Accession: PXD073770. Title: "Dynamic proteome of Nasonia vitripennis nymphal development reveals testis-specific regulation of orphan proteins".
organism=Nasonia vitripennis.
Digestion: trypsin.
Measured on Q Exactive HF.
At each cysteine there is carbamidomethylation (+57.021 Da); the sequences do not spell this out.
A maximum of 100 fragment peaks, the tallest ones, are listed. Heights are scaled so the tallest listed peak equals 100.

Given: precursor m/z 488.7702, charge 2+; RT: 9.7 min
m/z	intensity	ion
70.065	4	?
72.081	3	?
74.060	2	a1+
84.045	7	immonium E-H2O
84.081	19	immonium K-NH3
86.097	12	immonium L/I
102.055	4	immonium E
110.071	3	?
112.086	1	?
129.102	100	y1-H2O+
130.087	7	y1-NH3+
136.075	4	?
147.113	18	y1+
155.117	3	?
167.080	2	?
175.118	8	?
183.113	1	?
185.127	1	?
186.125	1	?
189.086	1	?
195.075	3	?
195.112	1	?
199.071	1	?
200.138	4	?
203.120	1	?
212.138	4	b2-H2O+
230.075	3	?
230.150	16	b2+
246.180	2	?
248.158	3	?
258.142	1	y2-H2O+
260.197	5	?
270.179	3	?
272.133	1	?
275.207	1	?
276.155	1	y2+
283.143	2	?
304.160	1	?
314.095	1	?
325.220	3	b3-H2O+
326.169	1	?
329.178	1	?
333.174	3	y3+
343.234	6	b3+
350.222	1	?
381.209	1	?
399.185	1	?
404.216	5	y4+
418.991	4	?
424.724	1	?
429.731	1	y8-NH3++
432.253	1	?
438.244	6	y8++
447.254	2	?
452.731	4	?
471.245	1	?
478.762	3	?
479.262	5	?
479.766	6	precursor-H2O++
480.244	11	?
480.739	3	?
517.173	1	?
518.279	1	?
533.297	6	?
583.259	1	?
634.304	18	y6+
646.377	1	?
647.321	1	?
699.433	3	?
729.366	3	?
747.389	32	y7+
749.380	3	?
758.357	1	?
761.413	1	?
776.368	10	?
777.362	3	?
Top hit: TKLTEAGEK
Match probability: 0.99
Monoisotopic mass: 975.5237 Da
Matched intensity: 65%
Backbone bonds with an ion: 7 of 8
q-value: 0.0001
Observed mass: 975.526 Da
Stretches of unproven order: T4-E5